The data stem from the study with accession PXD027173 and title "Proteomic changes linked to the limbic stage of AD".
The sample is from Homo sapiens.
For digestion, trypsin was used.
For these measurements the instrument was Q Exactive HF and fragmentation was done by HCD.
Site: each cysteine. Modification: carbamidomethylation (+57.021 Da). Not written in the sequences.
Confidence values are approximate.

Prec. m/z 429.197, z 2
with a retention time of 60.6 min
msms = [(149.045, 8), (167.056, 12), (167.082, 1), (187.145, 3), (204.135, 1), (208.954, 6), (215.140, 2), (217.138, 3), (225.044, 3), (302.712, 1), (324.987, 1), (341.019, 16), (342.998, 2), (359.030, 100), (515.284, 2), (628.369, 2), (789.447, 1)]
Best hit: MIT[Phospho]IDGK (90%)
Formula: C33H61N8O14PS
Matched intensity: 5%
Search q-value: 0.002
Organism: Homo sapiens
Order not fixed by the main ion series: M1-D5, G6-K7
Peak assignments: 217.138: a_2+; 515.284: y_5-H3PO4+; 628.369: y_6-H3PO4+; 204.135: y_2+